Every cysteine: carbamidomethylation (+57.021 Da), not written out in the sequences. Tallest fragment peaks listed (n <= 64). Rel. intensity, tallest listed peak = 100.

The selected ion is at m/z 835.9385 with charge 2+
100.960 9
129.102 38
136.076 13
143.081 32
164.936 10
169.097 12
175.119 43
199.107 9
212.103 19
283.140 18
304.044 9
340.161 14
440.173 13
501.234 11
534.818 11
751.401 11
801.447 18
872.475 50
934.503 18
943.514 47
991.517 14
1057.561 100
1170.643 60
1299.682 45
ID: AAASAELNAALEELAAR
Est. probability: 99%
Mods: none; Elemental formula: C70H119N21O26; Calculated mass: 1669.8635 Da; Intensity explained: 68%; Cleavages seen: 8 of 16; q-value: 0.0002; Protein match: F-box/LRR-repeat protein 8 (FBXL8, Q96CD0); Observed mass: 1669.862 Da
What each peak is:
143.08 b(2)
175.12 y(1)
283.14 b(4)-H2O
501.23 b(6)
801.45 y(7)
872.48 y(8)
943.51 y(9)
1057.56 y(10)
1170.64 y(11)
1299.68 y(12)

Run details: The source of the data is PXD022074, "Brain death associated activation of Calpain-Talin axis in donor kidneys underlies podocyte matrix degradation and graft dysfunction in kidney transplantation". Organism of origin: Homo sapiens. Biopsies homogenised in RIPA with inhibitors; pools of five per outcome separated by SDS-PAGE, lanes cut into horizontal slices, in-gel reduction, alkylation and trypsin digestion; nano-UHPLC-MS/MS on Q Exactive HF, label-free. Conditions of this sample: run type: fraction series; material: kidney cortex biopsy, pooled; fraction: gel slice 16. Digestion was done with trypsin. Measurements were performed with Q Exactive HF as the instrument.